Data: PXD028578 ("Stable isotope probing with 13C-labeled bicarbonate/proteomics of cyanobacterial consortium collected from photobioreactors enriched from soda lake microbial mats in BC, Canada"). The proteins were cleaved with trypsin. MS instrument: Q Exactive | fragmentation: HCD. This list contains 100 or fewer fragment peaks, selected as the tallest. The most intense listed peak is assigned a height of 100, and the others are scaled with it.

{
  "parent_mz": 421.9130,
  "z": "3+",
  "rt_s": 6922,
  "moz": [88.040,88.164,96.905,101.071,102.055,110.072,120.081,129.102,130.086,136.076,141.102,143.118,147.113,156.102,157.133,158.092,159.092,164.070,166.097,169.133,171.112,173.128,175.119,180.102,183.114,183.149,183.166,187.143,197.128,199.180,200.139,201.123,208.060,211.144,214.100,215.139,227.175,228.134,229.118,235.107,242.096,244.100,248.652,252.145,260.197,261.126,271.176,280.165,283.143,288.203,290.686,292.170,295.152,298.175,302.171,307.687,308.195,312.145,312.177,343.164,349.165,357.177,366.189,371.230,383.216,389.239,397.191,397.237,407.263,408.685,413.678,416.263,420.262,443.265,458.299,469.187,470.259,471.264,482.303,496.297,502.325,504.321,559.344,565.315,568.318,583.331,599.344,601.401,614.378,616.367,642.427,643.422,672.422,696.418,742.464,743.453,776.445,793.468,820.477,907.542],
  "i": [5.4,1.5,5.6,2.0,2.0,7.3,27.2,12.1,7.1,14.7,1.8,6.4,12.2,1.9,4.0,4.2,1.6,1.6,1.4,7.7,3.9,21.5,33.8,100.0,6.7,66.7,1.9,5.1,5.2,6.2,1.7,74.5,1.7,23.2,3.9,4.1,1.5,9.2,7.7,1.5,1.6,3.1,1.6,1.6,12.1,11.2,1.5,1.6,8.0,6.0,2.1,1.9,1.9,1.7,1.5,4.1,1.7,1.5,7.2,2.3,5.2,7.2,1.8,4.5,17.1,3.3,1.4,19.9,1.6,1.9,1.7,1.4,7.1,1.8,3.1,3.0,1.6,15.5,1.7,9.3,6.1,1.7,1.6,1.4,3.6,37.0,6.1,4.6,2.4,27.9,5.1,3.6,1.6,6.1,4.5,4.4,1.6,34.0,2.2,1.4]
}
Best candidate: LM(+15.99)PLPISLAHR, probability 99%
Mods: oxidation on M2; Molecular formula: C57H98N16O14S; Theoretical neutral mass: 1262.7169 Da; Error: +0.2 ppm; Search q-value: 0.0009; Specificity: one end was not made by the enzyme; Order not fixed by the main ion series: L1-M2, P3-L4
Fragment annotation:
110.072	imm. H
158.092	y1-NH3
175.119	y1
197.128	b2-CH4SO
248.652	y4²⁺
261.126	b2
280.165	internal PIS-H2O
292.170	y5²⁺
295.152	y2-NH3
298.175	internal PIS
308.195	internal PLP
312.177	y2
366.189	y3-NH3
383.216	y3
397.237	y7²⁺
407.263	b4-CH4SO
443.265	a4
471.264	b4
496.297	y4
504.321	b5-CH4SO
565.315	y5-H2O
568.318	b5
583.331	y5
696.418	y6
776.445	y7-NH3
793.468	y7